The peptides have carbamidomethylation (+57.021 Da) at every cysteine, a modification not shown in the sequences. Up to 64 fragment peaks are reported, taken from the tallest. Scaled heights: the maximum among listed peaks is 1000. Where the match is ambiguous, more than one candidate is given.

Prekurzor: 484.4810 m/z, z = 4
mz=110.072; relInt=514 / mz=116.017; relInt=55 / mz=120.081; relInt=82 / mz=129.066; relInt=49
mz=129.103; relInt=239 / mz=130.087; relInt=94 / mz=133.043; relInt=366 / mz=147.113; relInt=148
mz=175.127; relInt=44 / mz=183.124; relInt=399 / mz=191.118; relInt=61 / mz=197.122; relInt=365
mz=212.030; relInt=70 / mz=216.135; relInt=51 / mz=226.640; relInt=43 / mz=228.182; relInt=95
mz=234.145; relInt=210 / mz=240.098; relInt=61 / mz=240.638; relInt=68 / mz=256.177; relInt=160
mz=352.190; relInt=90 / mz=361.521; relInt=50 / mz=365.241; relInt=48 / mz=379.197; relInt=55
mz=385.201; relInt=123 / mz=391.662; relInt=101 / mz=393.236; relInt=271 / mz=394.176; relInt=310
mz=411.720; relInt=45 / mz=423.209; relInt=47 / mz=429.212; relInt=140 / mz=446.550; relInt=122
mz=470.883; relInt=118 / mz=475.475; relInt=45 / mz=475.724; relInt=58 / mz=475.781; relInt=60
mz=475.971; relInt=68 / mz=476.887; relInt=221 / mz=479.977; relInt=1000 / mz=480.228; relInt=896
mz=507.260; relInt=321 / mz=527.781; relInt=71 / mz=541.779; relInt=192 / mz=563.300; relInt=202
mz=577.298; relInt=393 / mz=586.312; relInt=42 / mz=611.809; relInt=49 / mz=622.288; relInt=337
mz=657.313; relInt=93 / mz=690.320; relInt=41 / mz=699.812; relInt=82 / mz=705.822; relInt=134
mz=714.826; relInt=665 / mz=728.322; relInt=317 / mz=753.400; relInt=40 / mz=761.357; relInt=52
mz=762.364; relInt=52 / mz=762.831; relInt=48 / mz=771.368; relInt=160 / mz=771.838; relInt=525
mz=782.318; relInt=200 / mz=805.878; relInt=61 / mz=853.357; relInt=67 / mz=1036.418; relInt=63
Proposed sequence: RVHSGERPYACDLCSK (confidence 99%)
Chemical formula: C79H127N27O26S2 | Calculated mass: 1933.8887 Da | Precursor error: +3.2 ppm | Bond coverage: 12 of 15 | Protein: Zinc finger protein 689 (ZNF689, Q96CS4) | Protein positions: 421-436 | Organism: Homo sapiens | Neutral mass: 1933.895 Da
Assigned peaks: 479.98 is parent-H2O++++, 480.23 is parent-NH3++++, 714.83 is b12++, 771.84 is y13++, 110.07 is immonium H, 577.30 is b10++, 133.04 is immonium C(cam), 197.12 is b3++, 622.29 is y5+, 507.26 is y4+, 728.32 is y12++, 394.18 is y3+, 393.24 is b3+, 129.10 is y1-H2O+, 476.89 is b12+++, 234.15 is y2+, 782.32 is y6+, 541.78 is b9++, 256.18 is b2+, 771.37 is b13++, 147.11 is y1+, 705.82 is b12-H2O++, 385.20 is b10+++, 391.66 is y6++, 228.18 is a2+, 130.09 is y1-NH3+, 657.31 is b11++, 699.81 is y11++, 240.64 is b4++, 853.36 is y7+, 762.36 is b13-H2O++, 216.14 is y2-H2O+, 361.52 is b9+++, 365.24 is a3+, 762.83 is y13-H2O++, 411.72 is b7++

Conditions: Origin (species): Homo sapiens. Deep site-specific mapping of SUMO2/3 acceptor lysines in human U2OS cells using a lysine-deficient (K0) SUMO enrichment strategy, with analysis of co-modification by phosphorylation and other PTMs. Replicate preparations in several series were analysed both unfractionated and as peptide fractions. Sample conditions: strain: U2OS; material: cells; method: Q Exactive HF; fraction: F4. The sample was digested using trypsin. Spectra were acquired by HCD fragmentation.